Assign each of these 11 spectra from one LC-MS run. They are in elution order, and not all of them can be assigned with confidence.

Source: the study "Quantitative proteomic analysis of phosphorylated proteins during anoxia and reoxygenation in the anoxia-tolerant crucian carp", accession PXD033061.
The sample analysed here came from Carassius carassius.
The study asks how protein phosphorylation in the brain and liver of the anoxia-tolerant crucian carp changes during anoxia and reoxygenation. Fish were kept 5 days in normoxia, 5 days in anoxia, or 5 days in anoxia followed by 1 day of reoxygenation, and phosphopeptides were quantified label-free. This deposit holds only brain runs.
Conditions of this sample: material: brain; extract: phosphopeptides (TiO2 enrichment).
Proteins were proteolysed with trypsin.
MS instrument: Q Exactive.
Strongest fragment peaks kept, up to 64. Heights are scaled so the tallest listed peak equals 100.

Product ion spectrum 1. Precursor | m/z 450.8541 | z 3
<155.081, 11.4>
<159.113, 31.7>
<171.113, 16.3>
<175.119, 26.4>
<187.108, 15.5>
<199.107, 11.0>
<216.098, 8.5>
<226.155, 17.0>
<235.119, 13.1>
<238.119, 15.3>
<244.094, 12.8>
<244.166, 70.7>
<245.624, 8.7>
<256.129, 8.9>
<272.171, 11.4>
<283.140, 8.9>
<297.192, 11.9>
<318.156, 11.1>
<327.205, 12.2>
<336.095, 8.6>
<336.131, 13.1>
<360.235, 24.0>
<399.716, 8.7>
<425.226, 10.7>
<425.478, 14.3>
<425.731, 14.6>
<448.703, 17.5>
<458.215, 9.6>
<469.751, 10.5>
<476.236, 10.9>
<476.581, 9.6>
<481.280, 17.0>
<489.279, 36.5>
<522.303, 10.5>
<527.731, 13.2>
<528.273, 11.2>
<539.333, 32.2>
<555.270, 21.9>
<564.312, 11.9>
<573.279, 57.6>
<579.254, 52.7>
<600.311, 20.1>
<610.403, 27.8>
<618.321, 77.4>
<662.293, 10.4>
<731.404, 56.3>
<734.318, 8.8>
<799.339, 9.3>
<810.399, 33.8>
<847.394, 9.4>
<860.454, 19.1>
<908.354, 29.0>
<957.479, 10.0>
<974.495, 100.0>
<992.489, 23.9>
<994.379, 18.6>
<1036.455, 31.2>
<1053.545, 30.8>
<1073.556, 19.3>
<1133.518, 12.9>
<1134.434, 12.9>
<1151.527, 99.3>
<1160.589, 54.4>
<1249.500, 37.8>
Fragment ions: 244.166 = y2 | 579.254 = y5 | 994.379 = y8 | 1249.500 = y11 | 199.107 = b2 | 256.129 = b3 | 226.155 = y2-H2O | 327.205 = y3-H3PO4 | 481.280 = y5-H3PO4 | 662.293 = y6-H3PO4 | 448.703 = y8-H3PO4(2+) | 1134.434 = y10-H2O | 1151.527 = y11-H3PO4 | 238.119 = b3-H2O | 573.279 = b6-H2O | 171.113 = a2 | 336.095 = internal T(+79.97)PG
Best hit: TPGTPHT(+79.97)PGT(+79.97)PK (99%)
PTMs: phosphorylation on T7 and phosphorylation on T10
Chemical formula: C52H85N15O23P2
Order taken from the database: P5-T7, P8-T10, P11-K12

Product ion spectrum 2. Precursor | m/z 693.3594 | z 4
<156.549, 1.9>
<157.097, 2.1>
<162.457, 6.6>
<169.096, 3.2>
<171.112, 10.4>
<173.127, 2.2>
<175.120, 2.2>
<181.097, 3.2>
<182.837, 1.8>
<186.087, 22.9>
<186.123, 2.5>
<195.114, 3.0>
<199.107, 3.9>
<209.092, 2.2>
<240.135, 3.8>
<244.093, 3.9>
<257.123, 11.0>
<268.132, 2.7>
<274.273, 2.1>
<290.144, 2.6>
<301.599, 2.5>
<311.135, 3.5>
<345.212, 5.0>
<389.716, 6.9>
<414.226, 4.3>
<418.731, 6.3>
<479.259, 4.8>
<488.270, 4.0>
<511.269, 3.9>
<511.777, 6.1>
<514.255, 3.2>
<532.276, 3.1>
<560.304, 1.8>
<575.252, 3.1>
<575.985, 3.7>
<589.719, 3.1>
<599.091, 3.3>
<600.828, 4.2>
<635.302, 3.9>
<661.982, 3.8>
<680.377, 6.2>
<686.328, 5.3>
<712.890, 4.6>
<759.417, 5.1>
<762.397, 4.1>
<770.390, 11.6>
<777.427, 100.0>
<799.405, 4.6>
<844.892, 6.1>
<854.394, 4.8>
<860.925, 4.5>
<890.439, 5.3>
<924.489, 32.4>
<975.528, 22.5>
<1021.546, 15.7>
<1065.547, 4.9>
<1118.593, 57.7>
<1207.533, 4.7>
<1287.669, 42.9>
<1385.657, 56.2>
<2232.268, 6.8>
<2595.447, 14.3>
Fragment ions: 345.212 = y3 | 195.114 = y5(3+) | 680.377 = y6 | 777.427 = y7 | 975.528 = y9 | 488.270 = y9(2+) | 186.087 = b2 | 257.123 = b3 | 799.405 = b15(2+) | 759.417 = y7-H2O | 479.259 = y9-H2O(2+) | 514.255 = internal PSSIE
Best hit: ANAPPPLKKPSSIES(+79.97)PTPTPPHTPTK (65%); ANAPPPLKKPSS(+79.97)IESPTPTPPHTPTK (10%); ANAPPPLKKPS(+79.97)SIESPTPTPPHTPTK (10%)

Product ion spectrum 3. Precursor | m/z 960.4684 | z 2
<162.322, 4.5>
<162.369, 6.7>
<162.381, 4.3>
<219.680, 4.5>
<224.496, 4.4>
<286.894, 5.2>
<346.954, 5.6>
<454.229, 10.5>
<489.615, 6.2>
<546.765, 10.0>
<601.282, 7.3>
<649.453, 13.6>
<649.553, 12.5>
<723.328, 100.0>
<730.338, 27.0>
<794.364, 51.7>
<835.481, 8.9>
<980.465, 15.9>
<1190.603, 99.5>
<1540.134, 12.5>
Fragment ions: 454.229 = y4 | 723.328 = y7 | 794.364 = y8 | 980.465 = y10 | 1190.603 = y12 | 730.338 = b7
Best hit: VEGSTQQPISVAPGDGYSK (90%)
PTMs: none
Chemical formula: C82H130N22O31
Order taken from the database: V1-Q7, P8-I9, S10-V11, P13-D15, G16-K19

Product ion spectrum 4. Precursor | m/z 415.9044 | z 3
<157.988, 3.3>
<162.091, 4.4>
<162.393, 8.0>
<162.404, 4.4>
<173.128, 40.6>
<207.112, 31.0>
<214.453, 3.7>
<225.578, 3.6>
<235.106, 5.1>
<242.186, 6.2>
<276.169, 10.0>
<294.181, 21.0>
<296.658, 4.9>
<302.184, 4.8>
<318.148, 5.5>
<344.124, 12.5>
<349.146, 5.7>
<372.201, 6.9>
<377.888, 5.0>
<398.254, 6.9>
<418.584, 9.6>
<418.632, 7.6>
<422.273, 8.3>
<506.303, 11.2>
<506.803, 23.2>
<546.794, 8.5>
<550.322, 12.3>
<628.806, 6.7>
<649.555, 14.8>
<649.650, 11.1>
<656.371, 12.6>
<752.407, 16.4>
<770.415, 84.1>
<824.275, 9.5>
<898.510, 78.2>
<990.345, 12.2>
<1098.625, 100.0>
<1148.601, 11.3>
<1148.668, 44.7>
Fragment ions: 294.181 = y2 | 422.273 = y3 | 656.371 = y5 | 770.415 = y6 | 898.510 = y7 | 506.303 = y8(2+) | 1098.625 = y9 | 235.106 = b2 | 276.169 = y2-H2O | 752.407 = y6-H2O | 207.112 = a2 | 242.186 = internal LK | 349.146 = internal NSF
Best hit: FSLKNSFKFK (99%)
PTMs: none
Chemical formula: C61H92N14O14
Order taken from the database: S6-F7, F9-K10

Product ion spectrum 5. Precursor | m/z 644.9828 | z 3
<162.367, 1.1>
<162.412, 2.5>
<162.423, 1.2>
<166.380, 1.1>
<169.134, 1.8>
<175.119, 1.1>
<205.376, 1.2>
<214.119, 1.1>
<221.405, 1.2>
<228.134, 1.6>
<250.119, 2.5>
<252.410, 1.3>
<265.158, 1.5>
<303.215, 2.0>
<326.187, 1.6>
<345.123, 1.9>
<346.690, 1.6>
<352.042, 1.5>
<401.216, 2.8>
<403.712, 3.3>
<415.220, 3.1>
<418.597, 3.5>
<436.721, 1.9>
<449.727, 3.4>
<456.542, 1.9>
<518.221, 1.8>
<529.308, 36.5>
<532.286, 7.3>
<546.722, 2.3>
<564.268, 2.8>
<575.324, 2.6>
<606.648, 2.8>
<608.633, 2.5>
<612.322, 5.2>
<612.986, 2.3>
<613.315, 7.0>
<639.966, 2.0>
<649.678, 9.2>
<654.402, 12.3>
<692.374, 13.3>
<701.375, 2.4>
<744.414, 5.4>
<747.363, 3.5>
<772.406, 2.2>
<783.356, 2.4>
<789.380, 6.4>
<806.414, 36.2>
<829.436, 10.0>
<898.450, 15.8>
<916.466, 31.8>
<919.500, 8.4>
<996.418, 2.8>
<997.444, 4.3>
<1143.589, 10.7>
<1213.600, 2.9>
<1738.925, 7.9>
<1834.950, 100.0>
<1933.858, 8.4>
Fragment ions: 303.215 = y2 | 529.308 = y4 | 265.158 = y4(2+) | 692.374 = y5 | 346.690 = y5(2+) | 806.414 = y6 | 403.712 = y6(2+) | 919.500 = y7 | 532.286 = y9(2+) | 575.324 = b5 | 564.268 = b11(2+) | 789.380 = y6-NH3 | 701.375 = b7-H3PO4 | 772.406 = b8-H3PO4 | 829.436 = b9-H3PO4 | 415.220 = b9-H3PO4(2+) | 916.466 = b10-H3PO4 | 996.418 = b10-H2O | 1143.589 = b12-H3PO4 | 612.322 = p-H3PO4(3+) | 228.134 = internal IN
Best hit: RLGTFGS(+79.97)AGSINYPERK (90%); RLGT(+79.97)FGSAGSINYPERK (5%)
PTMs: phosphorylation on S7
Chemical formula: C81H130N25O28P
Order taken from the database: R1-F5, G6-A8, G9-S10, P14-E15, R16-K17

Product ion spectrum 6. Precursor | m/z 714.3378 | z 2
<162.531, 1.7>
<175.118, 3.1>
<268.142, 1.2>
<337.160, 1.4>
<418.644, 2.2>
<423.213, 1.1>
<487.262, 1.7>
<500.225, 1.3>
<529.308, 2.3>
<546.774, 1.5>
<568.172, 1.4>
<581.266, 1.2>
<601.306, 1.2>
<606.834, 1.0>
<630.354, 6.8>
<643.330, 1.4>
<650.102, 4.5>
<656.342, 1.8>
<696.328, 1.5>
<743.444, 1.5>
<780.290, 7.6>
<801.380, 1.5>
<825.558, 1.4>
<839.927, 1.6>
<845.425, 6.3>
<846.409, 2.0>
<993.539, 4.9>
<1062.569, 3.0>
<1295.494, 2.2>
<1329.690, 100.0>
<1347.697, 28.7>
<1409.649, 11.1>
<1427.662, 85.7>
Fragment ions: 175.118 = y1 | 529.308 = y5 | 630.354 = y6 | 743.444 = y7 | 993.539 = y9 | 268.142 = b2 | 1062.569 = y10-H3PO4 | 337.160 = b3-H3PO4 | 500.225 = b4-H3PO4 | 801.380 = b7-H3PO4 | 1427.662 = p
Best hit: (-17.03)-QRS(+79.97)YSITGPISR (90%)
PTMs: cyclisation to pyroglutamate on the N-terminus and phosphorylation on S3
Chemical formula: C58H95N18O22P
Order taken from the database: Q1-R2, Y4-S5, G8-S11

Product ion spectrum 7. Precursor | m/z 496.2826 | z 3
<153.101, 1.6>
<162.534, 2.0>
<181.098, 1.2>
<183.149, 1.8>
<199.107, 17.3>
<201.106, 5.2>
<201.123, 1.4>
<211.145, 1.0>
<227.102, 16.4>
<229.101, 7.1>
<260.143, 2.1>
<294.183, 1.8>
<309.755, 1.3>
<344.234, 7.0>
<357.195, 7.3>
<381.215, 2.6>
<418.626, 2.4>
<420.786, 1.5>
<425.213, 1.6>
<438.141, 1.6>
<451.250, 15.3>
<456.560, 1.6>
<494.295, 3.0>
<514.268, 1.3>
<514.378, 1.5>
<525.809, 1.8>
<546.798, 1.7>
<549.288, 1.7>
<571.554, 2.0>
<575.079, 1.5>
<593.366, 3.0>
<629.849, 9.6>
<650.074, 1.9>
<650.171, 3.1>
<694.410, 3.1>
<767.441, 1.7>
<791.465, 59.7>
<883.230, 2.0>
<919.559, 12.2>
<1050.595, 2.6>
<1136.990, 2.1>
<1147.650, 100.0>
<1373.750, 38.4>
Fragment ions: 294.183 = y2 | 381.215 = y3 | 494.295 = y4 | 593.366 = y5 | 694.410 = y6 | 791.465 = y7 | 919.559 = y8 | 1050.595 = y9 | 525.809 = y9(2+) | 1147.650 = y10 | 1373.750 = y12 | 211.145 = b2 | 629.849 = y11-H2O(2+) | 183.149 = a2 | 181.098 = internal PT-H2O | 199.107 = internal PT | 201.106 = internal PM-CO | 201.123 = internal TV | 227.102 = internal PE | 229.101 = internal PM | 260.143 = internal MK | 357.195 = internal PMK
Best hit: IPEPMKPTVLSFK (99%)
PTMs: none
Chemical formula: C70H115N15O18S
Order taken from the database: F12-K13

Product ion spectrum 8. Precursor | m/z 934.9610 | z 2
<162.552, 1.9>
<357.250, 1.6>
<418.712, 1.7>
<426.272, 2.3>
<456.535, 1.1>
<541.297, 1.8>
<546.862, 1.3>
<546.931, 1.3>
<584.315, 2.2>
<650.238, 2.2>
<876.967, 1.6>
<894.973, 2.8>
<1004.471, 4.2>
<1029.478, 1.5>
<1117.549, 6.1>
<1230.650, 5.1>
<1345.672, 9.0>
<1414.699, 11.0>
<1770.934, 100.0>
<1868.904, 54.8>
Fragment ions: 357.250 = y3 | 584.315 = b5 | 1004.471 = b8 | 1117.549 = b9 | 1230.650 = b10 | 1345.672 = b11 | 426.272 = y4-H3PO4 | 541.297 = y5-H3PO4 | 1414.699 = b12-H3PO4 | 1868.904 = p
Best hit: AIRQDYQEILDS(+79.97)PIK (90%)
PTMs: phosphorylation on S12
Chemical formula: C79H130N21O29P
Order taken from the database: A1-D5, Y6-E8, P13-K15

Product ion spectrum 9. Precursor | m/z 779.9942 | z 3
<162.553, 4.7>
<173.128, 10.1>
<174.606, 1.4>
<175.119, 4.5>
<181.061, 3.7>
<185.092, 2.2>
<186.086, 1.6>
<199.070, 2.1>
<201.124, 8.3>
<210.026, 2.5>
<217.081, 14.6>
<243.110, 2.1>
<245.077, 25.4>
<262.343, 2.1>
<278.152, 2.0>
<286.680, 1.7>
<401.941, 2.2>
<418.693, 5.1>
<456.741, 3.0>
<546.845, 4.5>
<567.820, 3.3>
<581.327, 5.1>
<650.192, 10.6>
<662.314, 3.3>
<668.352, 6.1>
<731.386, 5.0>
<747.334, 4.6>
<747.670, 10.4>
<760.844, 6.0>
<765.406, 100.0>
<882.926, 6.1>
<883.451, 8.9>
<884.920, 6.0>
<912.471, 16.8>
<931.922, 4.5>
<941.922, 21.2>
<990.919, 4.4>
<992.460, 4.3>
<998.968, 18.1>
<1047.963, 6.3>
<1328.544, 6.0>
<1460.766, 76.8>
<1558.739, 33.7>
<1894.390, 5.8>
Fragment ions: 175.119 = y1 | 581.327 = y4 | 668.352 = y5 | 765.406 = y6 | 912.471 = y7 | 456.741 = y7(2+) | 990.919 = y15(2+) | 245.077 = b2 | 941.922 = y15-H3PO4(2+) | 1328.544 = b11-H3PO4 | 217.081 = a2 | 747.334 = p-H3PO4(3+) | 185.092 = internal PS | 747.670 = p-H3PO4(3+) 13C
Best hit: DELDDERS(+79.97)QEEFPSFMKR (90%)
PTMs: phosphorylation on S8
Chemical formula: C95H145N26O39PS
Order taken from the database: D1-E2, D4-E11, F15-K17

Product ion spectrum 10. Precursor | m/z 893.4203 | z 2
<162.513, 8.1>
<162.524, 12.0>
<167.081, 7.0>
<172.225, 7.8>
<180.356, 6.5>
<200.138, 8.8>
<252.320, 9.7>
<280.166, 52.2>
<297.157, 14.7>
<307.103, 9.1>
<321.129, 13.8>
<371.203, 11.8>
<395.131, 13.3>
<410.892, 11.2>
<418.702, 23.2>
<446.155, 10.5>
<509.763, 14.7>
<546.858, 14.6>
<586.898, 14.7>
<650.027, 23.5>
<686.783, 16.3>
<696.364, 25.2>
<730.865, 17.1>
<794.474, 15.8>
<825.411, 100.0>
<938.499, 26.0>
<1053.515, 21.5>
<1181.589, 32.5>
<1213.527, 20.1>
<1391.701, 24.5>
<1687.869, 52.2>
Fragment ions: 371.203 = y3 | 825.411 = y7 | 938.499 = y8 | 1053.515 = y9 | 1181.589 = y10 | 1391.701 = y12 | 696.364 = y12(2+) | 395.131 = b3 | 730.865 = y13-H3PO4(2+) | 297.157 = b3-H3PO4 | 200.138 = a2
Best hit: NLS(+79.97)PLQDLPELDHSK (99%)
PTMs: phosphorylation on S3
Chemical formula: C74H121N20O29P
Order taken from the database: N1-S3, P4-L5, P9-D12, H13-K15

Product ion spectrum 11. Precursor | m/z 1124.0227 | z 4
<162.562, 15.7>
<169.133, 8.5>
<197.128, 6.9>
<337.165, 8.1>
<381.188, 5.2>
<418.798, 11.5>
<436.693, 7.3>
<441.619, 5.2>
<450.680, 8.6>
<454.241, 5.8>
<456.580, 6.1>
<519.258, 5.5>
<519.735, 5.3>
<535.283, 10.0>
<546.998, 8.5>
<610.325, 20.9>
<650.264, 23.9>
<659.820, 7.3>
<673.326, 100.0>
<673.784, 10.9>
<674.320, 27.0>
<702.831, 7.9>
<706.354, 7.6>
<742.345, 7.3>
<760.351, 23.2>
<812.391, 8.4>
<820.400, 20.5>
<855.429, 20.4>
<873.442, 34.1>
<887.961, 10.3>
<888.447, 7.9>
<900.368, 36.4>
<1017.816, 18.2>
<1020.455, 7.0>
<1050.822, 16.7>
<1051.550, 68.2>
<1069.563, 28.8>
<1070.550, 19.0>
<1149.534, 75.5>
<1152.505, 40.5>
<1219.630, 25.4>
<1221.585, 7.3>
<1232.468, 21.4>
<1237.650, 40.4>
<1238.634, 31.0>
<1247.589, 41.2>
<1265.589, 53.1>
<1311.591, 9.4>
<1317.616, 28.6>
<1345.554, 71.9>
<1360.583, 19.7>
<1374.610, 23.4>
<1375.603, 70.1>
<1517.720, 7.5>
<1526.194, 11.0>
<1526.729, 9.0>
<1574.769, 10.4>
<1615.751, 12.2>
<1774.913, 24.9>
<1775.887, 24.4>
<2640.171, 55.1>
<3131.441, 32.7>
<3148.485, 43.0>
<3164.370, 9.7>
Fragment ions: 519.258 = y4 | 673.326 = y6 | 337.165 = y6(2+) | 760.351 = y7 | 873.442 = y8 | 1069.563 = y10 | 535.283 = y10(2+) | 1237.650 = y12 | 1774.913 = y17 | 887.961 = y17(2+) | 1017.816 = y28(3+) | 3148.485 = y29 | 1574.769 = y29(2+) | 1247.589 = y34(3+) | 900.368 = b7 | 450.680 = b7(2+) | 1232.468 = b10 | 1345.554 = b11 | 742.345 = y7-H2O | 855.429 = y8-H2O | 1051.550 = y10-H2O | 1219.630 = y12-H2O | 610.325 = y12-H2O(2+) | 1517.720 = y28-NH3(2+) | 3131.441 = y29-NH3 | 454.241 = b4-H3PO4 | 1020.455 = b9-H3PO4 | 169.133 = internal PV-CO | 197.128 = internal PV
Best hit: RLS(+79.97)DSNFMSNLPNGYMSDLQRPDPPQQSPAPVLSPGSQER (45%); RLSDS(+79.97)NFMSNLPNGYMSDLQRPDPPQQSPAPVLSPGSQER (35%)